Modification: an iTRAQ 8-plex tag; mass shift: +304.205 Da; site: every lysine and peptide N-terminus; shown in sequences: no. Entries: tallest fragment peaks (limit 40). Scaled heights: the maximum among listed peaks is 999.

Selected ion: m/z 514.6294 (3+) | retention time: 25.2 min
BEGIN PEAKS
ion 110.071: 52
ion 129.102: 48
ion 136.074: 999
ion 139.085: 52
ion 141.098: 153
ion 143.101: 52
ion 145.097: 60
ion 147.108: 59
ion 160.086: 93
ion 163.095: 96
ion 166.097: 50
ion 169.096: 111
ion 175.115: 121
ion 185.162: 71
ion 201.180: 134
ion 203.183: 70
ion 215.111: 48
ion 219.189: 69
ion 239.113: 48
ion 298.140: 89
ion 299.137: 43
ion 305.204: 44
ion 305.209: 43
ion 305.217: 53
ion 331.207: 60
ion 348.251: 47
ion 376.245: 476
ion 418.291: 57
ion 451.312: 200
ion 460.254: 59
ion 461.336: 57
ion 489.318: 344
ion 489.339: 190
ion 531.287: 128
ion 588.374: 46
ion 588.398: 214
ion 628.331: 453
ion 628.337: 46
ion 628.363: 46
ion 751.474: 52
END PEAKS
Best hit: AIVYYPAEVGR (90%)
PTMs: only the fixed ones | Chemical formula: C65[13C]7H112N17[15N]O19 | Calculated mass: 1540.8556 Da | Precursor error: +7.0 ppm | Bond coverage: 8 of 10 | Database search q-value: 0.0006 | Protein match: Peroxiredoxin (TEU_09150, A0A097QVH8) | Position in protein: 134-144 | Protein's organism: Thermococcus eurythermalis | Stretches of unproven order: V9-R11
Interpreted peaks:
136.07: immonium Y
376.25: b1
588.40: b3
489.34: b2
531.29: y5
169.10: PA internal
298.14: PAE internal
331.21: y3
460.25: y4
461.34: a2
751.47: b4
215.11: y2-NH3
348.25: a1
628.34: y6
305.21: cleaved tag

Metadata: Sampled organism(s): Thermococcus eurythermalis. For digestion, trypsin was used. These spectra were measured on TripleTOF 5600.